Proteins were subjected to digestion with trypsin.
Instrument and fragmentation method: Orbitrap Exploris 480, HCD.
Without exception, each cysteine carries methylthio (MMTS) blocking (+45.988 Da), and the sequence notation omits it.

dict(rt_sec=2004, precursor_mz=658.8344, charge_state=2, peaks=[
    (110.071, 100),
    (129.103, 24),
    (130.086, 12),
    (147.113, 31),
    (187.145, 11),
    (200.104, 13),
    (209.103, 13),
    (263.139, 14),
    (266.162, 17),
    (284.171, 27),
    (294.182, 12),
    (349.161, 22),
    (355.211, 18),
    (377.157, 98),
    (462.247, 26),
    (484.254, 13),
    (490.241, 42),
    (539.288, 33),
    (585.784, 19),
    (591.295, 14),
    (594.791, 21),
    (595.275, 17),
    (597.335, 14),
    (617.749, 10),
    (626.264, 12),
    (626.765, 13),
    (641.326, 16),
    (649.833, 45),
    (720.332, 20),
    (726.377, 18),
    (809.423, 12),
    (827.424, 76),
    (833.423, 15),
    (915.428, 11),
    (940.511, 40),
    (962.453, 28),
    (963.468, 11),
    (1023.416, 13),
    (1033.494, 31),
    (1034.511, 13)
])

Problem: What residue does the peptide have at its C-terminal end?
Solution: Lysine (K)

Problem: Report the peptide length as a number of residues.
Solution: 11 residues in total.

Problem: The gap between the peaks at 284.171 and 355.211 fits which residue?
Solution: They sit 71.040 apart, and that matches alanine (A) (residue mass 71.037).

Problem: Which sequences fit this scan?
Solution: (pyro)-QQHLTELEAHK (0.99)

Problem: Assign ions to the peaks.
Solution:
imm H 110.071
y1-H2O 129.103
y1-NH3 130.086
y1 147.113
AH internal 209.103
y2-H2O 266.162
y2 284.171
a3 349.161
y3 355.211
b3 377.157
y8-NH3++ 462.247
y4 484.254
b4 490.241
y9++ 539.288
b10++ 585.784
b5 591.295
y5 597.335
p-H2O++ 649.833
b6 720.332
y6 726.377
y7-H2O 809.423
y7 827.424
b7 833.423
y8 940.511
b8 962.453
b9 1033.494

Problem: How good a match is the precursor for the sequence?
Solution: Calculation gives m/z 658.8333, hence an error of +1.7 ppm.